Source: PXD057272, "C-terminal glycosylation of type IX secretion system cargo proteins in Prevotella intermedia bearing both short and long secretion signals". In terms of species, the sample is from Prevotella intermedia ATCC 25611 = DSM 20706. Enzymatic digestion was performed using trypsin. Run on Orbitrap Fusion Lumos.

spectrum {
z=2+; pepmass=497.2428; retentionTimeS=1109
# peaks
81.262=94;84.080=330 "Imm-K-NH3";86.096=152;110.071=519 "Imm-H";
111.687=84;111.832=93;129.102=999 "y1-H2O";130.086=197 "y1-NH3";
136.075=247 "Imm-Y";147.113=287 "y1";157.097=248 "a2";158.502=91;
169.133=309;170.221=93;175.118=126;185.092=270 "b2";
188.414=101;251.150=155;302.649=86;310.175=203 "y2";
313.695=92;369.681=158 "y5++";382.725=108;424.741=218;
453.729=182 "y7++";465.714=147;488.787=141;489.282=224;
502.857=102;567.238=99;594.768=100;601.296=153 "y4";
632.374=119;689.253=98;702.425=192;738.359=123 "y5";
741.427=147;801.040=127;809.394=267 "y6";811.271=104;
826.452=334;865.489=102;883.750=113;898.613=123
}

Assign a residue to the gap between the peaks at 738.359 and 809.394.
The difference is 71.035, which corresponds to alanine (A), residue mass 71.037.

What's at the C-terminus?
Lysine (K)

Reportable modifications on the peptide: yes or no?
No.

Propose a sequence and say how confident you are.
SPAHYQYK (99%)

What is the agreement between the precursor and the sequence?
Using the theoretical m/z of 497.2431, one obtains an error of -0.5 ppm.

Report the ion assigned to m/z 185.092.
It is b2 at m/z 185.092: the first 2 residues (SP), charge 1+.

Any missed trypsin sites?
There are none.